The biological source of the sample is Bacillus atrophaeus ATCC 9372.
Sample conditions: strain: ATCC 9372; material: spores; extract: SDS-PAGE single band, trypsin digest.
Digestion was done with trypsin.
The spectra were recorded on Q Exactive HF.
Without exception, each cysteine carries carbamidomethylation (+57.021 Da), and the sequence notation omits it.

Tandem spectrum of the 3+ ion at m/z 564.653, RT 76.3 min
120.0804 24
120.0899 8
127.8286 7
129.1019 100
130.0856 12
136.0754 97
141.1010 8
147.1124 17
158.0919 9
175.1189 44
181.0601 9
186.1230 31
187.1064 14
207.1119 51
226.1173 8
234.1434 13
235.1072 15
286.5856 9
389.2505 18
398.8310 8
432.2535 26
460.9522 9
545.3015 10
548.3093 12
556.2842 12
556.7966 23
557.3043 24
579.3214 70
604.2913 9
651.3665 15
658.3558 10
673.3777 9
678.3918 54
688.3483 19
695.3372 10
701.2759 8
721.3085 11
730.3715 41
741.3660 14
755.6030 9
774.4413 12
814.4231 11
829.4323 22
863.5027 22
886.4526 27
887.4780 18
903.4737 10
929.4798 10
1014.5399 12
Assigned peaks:
y1+	175.1189
y4+	432.2535
y5+	579.3214
y6+	678.3918
y8+	863.5027
b6+	730.3715
b7+	829.4323
b8+	886.4526
b9+	1014.5399
b10++	557.3043
y1-NH3+	158.0919
y12-H2O++	658.3558
b10-H2O++	548.3093
immonium F	120.0804
Sequences that fit:
- TRTLEEVGKVFGVTR (0.99)
PTMs: none; Chemical formula: C74H126N22O23; Theoretical neutral mass: 1690.9366 Da; Bonds covered: 7 of 14; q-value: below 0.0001; Protein: RNA polymerase sigma factor SigA (sigA, A0ABM5LZD1); Protein positions: 331-345; Taxon: Bacillus atrophaeus; Measured neutral mass: 1690.937 Da